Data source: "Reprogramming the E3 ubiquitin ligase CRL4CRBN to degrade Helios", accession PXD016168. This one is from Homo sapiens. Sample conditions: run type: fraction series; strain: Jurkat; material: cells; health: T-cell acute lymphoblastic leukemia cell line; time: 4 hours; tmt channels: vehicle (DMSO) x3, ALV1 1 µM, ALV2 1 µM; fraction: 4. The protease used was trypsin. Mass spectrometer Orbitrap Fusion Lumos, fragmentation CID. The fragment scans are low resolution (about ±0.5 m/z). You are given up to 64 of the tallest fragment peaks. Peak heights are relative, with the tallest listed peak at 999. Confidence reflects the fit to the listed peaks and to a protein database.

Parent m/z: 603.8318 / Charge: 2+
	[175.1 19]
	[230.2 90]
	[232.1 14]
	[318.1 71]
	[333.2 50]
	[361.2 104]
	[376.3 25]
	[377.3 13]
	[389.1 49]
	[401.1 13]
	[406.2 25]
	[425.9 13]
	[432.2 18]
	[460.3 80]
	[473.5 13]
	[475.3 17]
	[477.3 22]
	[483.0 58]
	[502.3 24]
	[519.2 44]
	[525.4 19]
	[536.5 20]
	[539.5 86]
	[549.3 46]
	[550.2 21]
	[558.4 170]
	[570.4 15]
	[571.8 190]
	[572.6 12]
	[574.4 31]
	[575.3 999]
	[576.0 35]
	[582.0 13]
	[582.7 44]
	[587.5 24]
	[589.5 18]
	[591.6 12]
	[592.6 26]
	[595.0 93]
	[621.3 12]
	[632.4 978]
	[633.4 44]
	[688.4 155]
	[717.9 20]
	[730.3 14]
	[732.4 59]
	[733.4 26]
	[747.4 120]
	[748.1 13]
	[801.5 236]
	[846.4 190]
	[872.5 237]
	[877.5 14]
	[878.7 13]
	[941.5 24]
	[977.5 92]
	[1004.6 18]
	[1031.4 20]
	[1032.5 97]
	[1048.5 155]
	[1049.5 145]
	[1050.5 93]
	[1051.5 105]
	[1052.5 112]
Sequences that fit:
1) (+229.16)-MVDILAC(+57.02)R: 99%
Mods: a TMT 6/10/11-plex tag on the N-terminus and carbamidomethylation on C7
Molecular formula: C48[13C]4H92N13[15N]O14S2
Calculated monoisotopic mass: 1205.6463 Da
Precursor error: +2.2 ppm
Share of listed intensity explained: 64%
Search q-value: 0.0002
Order not fixed by the main ion series: none
Fragment matches:
y(3)	406.2
y(4)	519.2
y(5)	632.4
y(6)	747.4
y(7)	846.4
b(1)	361.2
b(2)	460.3
b(3)	575.3
b(4)	688.4
b(5)	801.5
b(6)	872.5
b(7)	1032.5
y(2)-17	318.1
y(3)-17	389.1
y(4)-17	502.3
a(1)	333.2
parent-18^2	595.0
y(5) isotope	633.4